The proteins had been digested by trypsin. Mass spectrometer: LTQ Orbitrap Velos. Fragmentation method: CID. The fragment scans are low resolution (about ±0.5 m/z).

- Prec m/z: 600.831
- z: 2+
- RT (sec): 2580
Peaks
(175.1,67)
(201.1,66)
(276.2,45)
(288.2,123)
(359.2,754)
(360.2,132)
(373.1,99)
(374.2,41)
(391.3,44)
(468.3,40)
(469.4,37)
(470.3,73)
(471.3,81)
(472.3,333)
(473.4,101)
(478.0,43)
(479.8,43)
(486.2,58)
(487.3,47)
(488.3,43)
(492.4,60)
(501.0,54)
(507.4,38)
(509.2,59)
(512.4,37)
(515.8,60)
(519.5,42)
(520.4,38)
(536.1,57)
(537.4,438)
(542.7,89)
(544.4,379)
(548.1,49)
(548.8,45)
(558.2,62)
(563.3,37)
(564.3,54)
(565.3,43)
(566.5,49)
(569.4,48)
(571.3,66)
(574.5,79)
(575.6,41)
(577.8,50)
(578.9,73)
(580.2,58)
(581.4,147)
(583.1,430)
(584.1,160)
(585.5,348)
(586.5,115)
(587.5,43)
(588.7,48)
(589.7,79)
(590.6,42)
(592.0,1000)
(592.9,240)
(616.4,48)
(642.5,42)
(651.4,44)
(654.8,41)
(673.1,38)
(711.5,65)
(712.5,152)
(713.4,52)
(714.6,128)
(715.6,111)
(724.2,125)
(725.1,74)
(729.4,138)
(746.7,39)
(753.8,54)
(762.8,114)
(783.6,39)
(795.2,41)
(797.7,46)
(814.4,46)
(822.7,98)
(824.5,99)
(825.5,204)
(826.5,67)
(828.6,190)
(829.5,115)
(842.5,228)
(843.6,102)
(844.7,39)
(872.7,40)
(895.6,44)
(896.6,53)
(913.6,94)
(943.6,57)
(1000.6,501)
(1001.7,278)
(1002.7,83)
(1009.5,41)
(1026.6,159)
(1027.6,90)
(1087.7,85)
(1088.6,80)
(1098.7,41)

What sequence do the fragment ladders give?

Since the precursor at m/z 600.831 has charge 2+, its neutral mass is 1199.647 Da.

For the y series, read from the C-terminus and start from water plus a proton (19.018):
y1 175.1: +156.1 = R
y2 288.2: +113.1 = L/I
y3 359.2: +71.0 = A
y4 472.3: +113.1 = L/I
y5 585.5: +113.2 = L/I
y6 714.6: +129.1 = E
y7 828.6: +114.0 = N
y8 943.6: +115.0 = D
y9 1000.6: +57.0 = G
y10 1087.7: +87.1 = S
Final y -> MH+: 113.0 = L/I

b-ion series, N-terminus onward, starting at 1.007 (a proton):
b(n) 373.1: +372.1 = maybe W + W
b(n) 616.4: +243.3 = a gap that could be D + K/Q, or E + N, or G + W, or R + S
b(n) 729.4: +113.0 = L/I
b(n) 842.5: +113.1 = L/I
b(n) 913.6: +71.1 = A
b(n) 1026.6: +113.0 = L/I
Last b -> MH+ - H2O (whole peptide): 156.0 = R

Peptide match LSGDNELIAIR; calc. mass 1199.651 Da. The masses do not tell L from I, so that choice is not read from the ladders.

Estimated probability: 99%
Fragment matches:
- 175.1: y1
- 288.2: y2
- 359.2: y3
- 360.2: y3 13C
- 373.1: b4
- 472.3: y4
- 473.4: y4 13C
- 544.4: y10 2+
- 585.5: y5
- 586.5: y5 13C
- 592.0: prec-H2O 2+
- 616.4: b6
- 712.5: b7-NH3
- 713.4: b7-NH3 13C
- 714.6: y6
- 729.4: b7
- 824.5: b8-H2O
- 825.5: b8-NH3
- 826.5: b8-NH3 13C
- 828.6: y7
- 829.5: y7 13C
- 842.5: b8
- 843.6: b8 13C
- 896.6: b9-NH3
- 913.6: b9
- 943.6: y8
- 1000.6: y9
- 1001.7: y9 13C
- 1026.6: b10
- 1027.6: b10 13C
- 1087.7: y10